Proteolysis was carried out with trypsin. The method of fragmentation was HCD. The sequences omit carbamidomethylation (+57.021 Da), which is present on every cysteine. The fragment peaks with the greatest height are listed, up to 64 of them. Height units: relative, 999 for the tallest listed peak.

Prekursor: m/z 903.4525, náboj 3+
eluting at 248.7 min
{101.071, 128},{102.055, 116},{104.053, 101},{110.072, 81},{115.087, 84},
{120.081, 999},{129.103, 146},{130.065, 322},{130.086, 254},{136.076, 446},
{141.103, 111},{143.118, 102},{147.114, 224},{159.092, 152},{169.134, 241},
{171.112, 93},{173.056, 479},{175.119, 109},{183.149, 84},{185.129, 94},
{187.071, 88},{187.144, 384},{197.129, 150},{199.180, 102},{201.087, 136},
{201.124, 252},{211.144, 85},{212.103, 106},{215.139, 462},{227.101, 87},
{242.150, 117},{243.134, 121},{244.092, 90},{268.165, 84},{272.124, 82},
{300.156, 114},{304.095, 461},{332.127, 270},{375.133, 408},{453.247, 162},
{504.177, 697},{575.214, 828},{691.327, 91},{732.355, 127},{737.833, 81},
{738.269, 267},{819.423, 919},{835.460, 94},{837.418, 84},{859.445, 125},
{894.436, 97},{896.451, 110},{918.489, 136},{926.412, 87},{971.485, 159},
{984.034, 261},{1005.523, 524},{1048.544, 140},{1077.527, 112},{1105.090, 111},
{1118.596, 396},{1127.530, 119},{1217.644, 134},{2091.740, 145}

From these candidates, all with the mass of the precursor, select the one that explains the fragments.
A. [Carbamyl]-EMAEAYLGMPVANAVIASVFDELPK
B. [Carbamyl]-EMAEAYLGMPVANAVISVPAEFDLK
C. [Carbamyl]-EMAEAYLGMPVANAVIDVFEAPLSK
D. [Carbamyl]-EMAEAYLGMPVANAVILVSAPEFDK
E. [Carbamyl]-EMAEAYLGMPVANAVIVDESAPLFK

Best fit: B
For the b and y ions, the match counts are 10 for A, 12 for B, 10 for C, 10 for D and 10 for E.

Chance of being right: 0.99
Assignments: imm. E 102.055, imm. M 104.053, imm. F 120.081, y1-18 129.103, y1-17 130.086, imm. Y 136.076, internal-LG-28 143.118, y1 147.114, internal-PV-28 169.134, internal-LG 171.112, b1 173.056, internal-PV 197.129, internal-AE 201.087, internal-IS 201.124, internal-PVA 268.165, internal-AEA 272.124, b2 304.095, internal-MAE 332.127, b3 375.133, internal-PVANA 453.247, b4 504.177, b5 575.214, b6 738.269, y7 819.423, y16(2+) 835.460, y8 918.489, y9 1005.523, y10 1118.596